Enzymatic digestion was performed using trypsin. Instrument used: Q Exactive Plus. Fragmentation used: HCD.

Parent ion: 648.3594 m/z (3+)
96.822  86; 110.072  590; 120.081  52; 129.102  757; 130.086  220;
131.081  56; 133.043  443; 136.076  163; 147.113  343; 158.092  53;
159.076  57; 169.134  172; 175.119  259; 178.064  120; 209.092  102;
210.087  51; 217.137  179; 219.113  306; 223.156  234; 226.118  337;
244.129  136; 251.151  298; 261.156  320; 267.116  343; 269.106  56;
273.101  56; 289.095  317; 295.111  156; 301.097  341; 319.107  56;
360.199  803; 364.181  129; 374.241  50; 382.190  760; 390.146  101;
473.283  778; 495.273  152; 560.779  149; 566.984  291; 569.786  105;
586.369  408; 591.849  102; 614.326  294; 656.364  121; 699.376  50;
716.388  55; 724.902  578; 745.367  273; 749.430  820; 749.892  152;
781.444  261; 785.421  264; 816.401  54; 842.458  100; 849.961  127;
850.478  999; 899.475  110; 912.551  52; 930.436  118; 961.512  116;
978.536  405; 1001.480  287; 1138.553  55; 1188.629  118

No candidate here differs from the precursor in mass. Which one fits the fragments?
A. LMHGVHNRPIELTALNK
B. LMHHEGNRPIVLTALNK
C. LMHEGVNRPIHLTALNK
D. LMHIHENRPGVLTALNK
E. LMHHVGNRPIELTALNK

D (LMHIHENRPGVLTALNK).

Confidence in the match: 0.99
Marked peaks: 382.19 (b3) | 129.10 (y1-H2O) | 110.07 (Imm-H) | 724.90 (y13++) | 147.11 (y1) | 261.16 (y2) | 614.33 (b5-H2O) | 566.98 (y15+++) | 785.42 (b14++) | 781.44 (y14++) | 130.09 (y1-NH3) | 217.14 (a2) | 495.27 (b4) | 749.89 (b13++) | 244.13 (y2-NH3) | 364.18 (b3-H2O) | 849.96 (y15++) | 656.36 (y12++) | 591.85 (y11++) | 131.08 (y2++) | 716.39 (y13-NH3++) | 912.55 (y9) | 374.24 (y3) | 699.38 (b12++)
Probably co-isolated: GTC(+57.02)QTYILGQR [z=2] - 159.08 (b2) | 175.12 (y1) | 319.11 (b3) | 360.20 (y3) | 473.28 (y4) | 586.37 (y5) | 749.43 (y6) | 850.48 (y7) | 978.54 (y8)